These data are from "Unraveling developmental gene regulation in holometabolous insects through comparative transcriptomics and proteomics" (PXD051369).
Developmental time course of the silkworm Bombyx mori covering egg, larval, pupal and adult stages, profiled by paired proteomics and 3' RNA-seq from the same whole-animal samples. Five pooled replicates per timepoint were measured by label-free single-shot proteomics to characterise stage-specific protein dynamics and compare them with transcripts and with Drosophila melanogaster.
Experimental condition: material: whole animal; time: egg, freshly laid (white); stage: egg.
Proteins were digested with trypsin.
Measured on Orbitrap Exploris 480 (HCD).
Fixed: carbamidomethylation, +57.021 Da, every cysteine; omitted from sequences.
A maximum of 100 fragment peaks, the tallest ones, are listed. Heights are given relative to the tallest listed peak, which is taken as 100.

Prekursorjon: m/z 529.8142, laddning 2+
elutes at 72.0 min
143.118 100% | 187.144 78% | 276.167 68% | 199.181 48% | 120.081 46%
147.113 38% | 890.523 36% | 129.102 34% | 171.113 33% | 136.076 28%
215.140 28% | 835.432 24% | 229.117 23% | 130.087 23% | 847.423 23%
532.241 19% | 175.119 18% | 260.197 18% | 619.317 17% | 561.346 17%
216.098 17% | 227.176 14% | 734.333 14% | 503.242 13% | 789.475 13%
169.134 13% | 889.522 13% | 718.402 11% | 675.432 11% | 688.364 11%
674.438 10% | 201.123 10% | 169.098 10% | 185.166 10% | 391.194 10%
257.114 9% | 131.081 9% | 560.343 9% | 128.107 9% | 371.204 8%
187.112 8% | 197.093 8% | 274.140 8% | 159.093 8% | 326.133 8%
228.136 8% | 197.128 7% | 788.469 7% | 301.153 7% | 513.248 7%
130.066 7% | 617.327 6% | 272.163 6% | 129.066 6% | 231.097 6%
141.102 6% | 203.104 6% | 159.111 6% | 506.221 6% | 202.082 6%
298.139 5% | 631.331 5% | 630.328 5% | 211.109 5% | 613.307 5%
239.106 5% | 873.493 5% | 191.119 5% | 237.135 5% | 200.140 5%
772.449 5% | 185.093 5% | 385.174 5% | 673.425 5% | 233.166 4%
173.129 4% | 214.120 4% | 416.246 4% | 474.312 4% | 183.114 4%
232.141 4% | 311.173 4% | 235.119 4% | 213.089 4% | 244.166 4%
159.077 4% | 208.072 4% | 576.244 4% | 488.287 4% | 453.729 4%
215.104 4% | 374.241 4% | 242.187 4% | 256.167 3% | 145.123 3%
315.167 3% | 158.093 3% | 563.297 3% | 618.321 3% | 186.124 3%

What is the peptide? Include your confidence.
AVTNLSNVLK
Match confidence: 99%

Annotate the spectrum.
ion	m/z
y1-H2O	129.102
y1-NH3	130.087
a2	143.118
y1	147.113
b2	171.113
y2-H2O	242.187
a3	244.166
y2	260.197
b3	272.163
y5	560.343
y6	673.425

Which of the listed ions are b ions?
b2 and b3.